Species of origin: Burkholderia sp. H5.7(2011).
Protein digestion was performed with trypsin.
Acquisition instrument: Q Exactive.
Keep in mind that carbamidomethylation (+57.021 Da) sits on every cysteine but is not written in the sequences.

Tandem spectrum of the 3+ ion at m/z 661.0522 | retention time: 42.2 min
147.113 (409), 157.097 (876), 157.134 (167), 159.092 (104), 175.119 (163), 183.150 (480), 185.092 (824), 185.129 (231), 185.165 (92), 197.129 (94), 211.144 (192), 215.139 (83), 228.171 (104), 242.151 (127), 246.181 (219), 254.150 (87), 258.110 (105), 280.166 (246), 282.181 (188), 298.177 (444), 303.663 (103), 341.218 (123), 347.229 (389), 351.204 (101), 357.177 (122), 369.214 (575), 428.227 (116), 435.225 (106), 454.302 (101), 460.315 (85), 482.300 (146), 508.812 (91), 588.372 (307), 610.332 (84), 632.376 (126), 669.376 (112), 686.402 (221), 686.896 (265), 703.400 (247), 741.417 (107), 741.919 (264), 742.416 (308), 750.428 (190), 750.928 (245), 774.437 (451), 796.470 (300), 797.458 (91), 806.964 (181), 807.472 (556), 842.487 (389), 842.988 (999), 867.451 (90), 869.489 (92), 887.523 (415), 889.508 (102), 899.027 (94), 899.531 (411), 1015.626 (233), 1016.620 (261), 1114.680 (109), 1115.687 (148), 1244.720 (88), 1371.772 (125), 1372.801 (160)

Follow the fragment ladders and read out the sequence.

The precursor's neutral mass is 1980.135 Da, given m/z 661.0522 and charge 3+.

y ladder, read from the C-terminal end, beginning with water plus a proton (19.018):
y1 147.113: +128.095 = K
y2 246.181: +99.068 = V
y3 347.229: +101.048 = T
y4 460.315: +113.086 = L/I
y 588.372: +128.057 = maybe Q, or A + G; order not shown
y 703.400: +115.028 = D
y 774.437: +71.037 = A
y 887.523: +113.086 = L/I
y 1015.626: +128.103 = K
y 1114.680: +99.054 = V
y 1371.772: +257.092 = maybe C(+57.02) + P, or E + Q; order not shown
Final y -> MH+: 609.37 = an open gap

The b series goes from the N-terminus, and its starting value is a proton (1.007):
b2 185.092: +184.085 = maybe P + S; order not shown
b3 298.177: +113.085 = L/I
b4 369.214: +71.037 = A
b5 482.300: +113.086 = L/I
b 867.451: +385.151 = an open gap

Between the cleavages of b 482.300 and y 1371.772, by the precursor mass: 128.08 = Q

Partial sequence: [gap 184.085]LALQ[gap 257.092]VKLAD[gap 128.057]LTVK. Read L as L or I.

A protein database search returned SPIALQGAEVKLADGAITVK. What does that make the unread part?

The gap of 184.085 is SP, calculated 184.085.
The gap of 257.092 is GAE, calculated 257.101.
The gap of 128.057 is GA, calculated 128.059.
Total: 1980.126 Da calculated, 1980.135 Da from the precursor.

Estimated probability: 0.99
Peak labels: 147.113 [y1]; 157.097 [a2]; 157.134 [int. IA-CO]; 183.150 [int. PI-CO]; 185.092 [b2]; 185.129 [int. IA]; 197.129 [int. IT-H2O]; 211.144 [int. PI]; 215.139 [int. IT]; 228.171 [y2-H2O]; 242.151 [int. LQ]; 246.181 [y2]; 258.110 [int. GAE]; 280.166 [b3-H2O]; 282.181 [int. PIA]; 298.177 [b3]; 341.218 [a4]; 347.229 [y3]; 351.204 [b4-H2O]; 357.177 [int. GAEV]; 369.214 [b4]; 454.302 [a5]; 460.315 [y4]; 482.300 [b5]; 588.372 [y6]; 686.402 [y14++]; 703.400 [y7]; 741.417 [y15-H2O++]; 741.919 [y15-NH3++]; 742.416 [y15-NH3++ isotope]; 750.428 [y15++]; 750.928 [y15++ isotope]; 774.437 [y8]; 806.964 [y16++]; 842.487 [y17++]; 867.451 [b9]; 887.523 [y9]; 899.027 [y18++]; 1015.626 [y10]; 1114.680 [y11]; 1115.687 [y11 isotope]; 1371.772 [y14]